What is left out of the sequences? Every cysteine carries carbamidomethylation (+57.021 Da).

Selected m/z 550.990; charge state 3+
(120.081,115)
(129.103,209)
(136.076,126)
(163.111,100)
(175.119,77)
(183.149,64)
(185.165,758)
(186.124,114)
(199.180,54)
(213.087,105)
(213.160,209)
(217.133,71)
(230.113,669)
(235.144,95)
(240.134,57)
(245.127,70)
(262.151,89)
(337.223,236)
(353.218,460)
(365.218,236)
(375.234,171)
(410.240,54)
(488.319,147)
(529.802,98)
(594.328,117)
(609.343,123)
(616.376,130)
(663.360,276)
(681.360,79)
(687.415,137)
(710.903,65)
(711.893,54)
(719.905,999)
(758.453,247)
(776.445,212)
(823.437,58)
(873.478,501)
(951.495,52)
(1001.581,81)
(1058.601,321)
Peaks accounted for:
y1: 175.119
y2: 262.151
y3: 375.234
y4: 488.319
y5: 616.376
y6: 687.415
y7: 758.453
y8: 873.478
y9: 1001.581
y10: 1058.601
y10^2: 529.802
y13^2: 663.360
y14^2: 719.905
y15^2: 776.445
b2: 213.160
y2-NH3: 245.127
y14-H2O^2: 710.903
a2: 185.165
internal-GK: 186.124
Top hit: VILN(-nh3)GLGKDAAQIISR (70%)
Observed mass: 1649.948 Da

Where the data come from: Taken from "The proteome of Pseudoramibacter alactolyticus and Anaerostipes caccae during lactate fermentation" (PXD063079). Species listed for the study: Anaerostipes caccae and Pseudoramibacter alactolyticus. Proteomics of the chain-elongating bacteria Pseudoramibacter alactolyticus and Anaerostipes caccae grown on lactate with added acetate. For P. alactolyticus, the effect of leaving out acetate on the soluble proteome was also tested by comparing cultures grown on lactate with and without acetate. Recorded for this sample: material: cells; time: mid-exponential phase. The sample was digested using trypsin. MS/MS on Q Exactive, fragmentation by HCD.